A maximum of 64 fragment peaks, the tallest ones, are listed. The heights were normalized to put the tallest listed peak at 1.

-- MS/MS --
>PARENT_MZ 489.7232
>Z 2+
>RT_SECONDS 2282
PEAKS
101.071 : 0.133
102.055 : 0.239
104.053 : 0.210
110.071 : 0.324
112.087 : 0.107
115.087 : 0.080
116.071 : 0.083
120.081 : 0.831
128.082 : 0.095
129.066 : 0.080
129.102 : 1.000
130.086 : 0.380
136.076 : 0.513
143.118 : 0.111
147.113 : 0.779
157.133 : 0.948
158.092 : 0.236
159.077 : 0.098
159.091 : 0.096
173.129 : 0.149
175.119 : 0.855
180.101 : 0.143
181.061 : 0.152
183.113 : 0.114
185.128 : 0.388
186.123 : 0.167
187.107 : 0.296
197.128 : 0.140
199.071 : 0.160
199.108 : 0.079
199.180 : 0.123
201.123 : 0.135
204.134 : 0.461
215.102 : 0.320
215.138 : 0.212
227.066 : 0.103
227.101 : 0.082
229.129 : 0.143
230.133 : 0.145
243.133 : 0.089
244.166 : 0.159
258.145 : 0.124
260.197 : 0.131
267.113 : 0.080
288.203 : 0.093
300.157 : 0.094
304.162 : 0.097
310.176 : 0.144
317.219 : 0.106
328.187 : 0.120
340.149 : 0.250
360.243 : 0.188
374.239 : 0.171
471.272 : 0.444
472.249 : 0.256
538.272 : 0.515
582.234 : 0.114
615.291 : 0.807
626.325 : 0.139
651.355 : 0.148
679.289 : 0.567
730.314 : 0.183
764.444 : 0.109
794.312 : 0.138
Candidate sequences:
1. ALDPM[+15.9949]MER, 50%
2. ALDPMM[+15.9949]ER, 50%
Source protein: Serine/threonine-protein kinase 3 (STK3, Q13188)
Location: 454-461
Taxon: Homo sapiens
Measured neutral mass: 977.432 Da
Peak annotations, assuming the first: 175.119 [y1] | 304.162 [y2] | 582.234 [y4] | 679.289 [y5] | 340.149 [y5++] | 794.312 [y6] | 185.128 [b2] | 300.157 [b3] | 158.092 [y1-NH3] | 615.291 [y5-CH4SO] | 730.314 [y6-CH4SO] | 157.133 [a2] | 102.055 [imm E] | 104.053 [imm M] | 112.087 [imm R-NH3]

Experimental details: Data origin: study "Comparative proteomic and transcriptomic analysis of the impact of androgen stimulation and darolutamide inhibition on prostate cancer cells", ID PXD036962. This one is from Homo sapiens. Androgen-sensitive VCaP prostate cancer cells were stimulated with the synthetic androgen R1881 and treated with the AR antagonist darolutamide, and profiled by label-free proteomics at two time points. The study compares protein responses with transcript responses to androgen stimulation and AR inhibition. Sample conditions: strain: VCaP; material: prostate cancer cell line. The proteins had been digested by trypsin. Recorded with HCD fragmentation (instrument: Q Exactive Plus).